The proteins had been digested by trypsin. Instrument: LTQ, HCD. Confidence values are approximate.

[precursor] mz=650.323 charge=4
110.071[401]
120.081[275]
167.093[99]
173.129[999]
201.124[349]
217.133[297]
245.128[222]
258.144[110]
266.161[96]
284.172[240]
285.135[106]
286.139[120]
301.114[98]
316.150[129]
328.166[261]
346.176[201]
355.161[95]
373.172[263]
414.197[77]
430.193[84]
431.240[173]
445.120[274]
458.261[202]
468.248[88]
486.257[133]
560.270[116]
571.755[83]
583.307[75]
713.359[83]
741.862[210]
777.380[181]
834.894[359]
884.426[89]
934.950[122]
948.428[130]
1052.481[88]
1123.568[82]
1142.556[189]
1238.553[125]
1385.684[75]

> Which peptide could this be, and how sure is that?
* SLDGIPFTVDAGGLIH(cam)C(cam)IEDFHK (good, 90%)

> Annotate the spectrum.
110.071 = immonium H; 120.081 = immonium F; 173.129 = a2; 201.124 = b2; 217.133 = int(PF-CO); 245.128 = int(PF); 266.161 = y2-H2O; 284.172 = y2; 285.135 = int(FH); 286.139 = int(LDG); 301.114 = int(DAGG); 316.150 = b3; 328.166 = int(PFT-H2O); 346.176 = int(PFT); 355.161 = b4-H2O; 373.172 = b4; 431.240 = y3; 458.261 = a5; 468.248 = b5-H2O; 486.257 = b5; 560.270 = int(PFTVD); 571.755 = y8++; 583.307 = b6; 741.862 = y12++; 777.380 = y13++; 834.894 = y14++; 884.426 = y15++; 934.950 = y16++; 948.428 = y7; 1238.553 = y9-NH3

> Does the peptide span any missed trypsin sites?
Missed sites: 0.

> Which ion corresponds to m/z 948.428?
At m/z 948.428: y7, corresponding to the last 7 residues (CIEDFHK), charge 1+.